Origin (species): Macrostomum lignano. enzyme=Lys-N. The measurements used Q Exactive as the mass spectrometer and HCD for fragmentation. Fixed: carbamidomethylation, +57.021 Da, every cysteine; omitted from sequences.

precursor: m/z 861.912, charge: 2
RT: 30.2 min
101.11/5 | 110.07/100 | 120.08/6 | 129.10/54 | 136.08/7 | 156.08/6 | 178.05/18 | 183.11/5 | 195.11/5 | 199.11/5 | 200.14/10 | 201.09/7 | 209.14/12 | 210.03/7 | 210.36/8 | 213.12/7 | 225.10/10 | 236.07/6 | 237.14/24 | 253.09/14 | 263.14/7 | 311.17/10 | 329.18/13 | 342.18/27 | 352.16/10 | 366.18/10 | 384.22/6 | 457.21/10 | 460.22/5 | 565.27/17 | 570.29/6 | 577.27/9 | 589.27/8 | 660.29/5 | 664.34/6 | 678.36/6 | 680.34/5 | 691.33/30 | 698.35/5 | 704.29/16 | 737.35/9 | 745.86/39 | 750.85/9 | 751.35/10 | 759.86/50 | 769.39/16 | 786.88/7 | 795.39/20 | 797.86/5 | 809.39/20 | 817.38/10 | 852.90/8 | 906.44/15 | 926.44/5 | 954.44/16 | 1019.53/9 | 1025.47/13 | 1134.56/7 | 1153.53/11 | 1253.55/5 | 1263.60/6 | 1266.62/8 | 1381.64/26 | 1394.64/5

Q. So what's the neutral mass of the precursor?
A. 1721.809 Da, calculated as (m/z − 1.00728) × 2.

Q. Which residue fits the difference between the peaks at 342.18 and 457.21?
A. The step is 115.03; aspartate (D) has residue mass 115.03 and matches it.

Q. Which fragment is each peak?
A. 342.18 = y3 | 457.21 = y4 | 570.29 = y5 | 698.35 = y6 | 769.39 = y7 | 906.44 = y8 | 1019.53 = y9 | 1134.56 = y10 | 1263.60 = y11 | 1394.64 = y12 | 797.86 = y14 2+ | 200.14 = b2 | 329.18 = b3 | 460.22 = b4 | 589.27 = b5 | 704.29 = b6 | 817.38 = b7 | 954.44 = b8 | 1025.47 = b9 | 1153.53 = b10 | 577.27 = b10 2+ | 1266.62 = b11 | 1381.64 = b12 | 691.33 = b12 2+ | 759.86 = b13 2+ | 809.39 = b14 2+ | 680.34 = y6-H2O | 183.11 = b2-NH3 | 311.17 = b3-H2O | 750.85 = b13-H2O 2+ | 751.35 = b13-NH3 2+ | 101.11 = a1 | 926.44 = a8 | 852.90 = precursor-H2O 2+ | 201.09 = AE internal | 209.14 = HV-CO internal | 225.10 = DH-CO internal | 237.14 = HV internal | 253.09 = DH internal | 352.16 = DHV internal | 366.18 = DLH internal | 110.07 = imm H

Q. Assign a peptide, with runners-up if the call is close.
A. {"KAEMEDLHAQLDHVS": "99%"}

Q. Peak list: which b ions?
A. b2, b3, b4, b5, b6, b7, b8, b9, b10, b11, b12, b13 and b14.

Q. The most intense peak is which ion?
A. That peak, m/z 110.07, is imm H: the immonium ion of histidine.

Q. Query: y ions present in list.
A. y3, y4, y5, y6, y7, y8, y9, y10, y11, y12 and y14.

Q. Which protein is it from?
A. Paramyosin (A0A1I8JI03), residues 1251 to 1265; the same sequence is also encoded elsewhere (other genes: 3).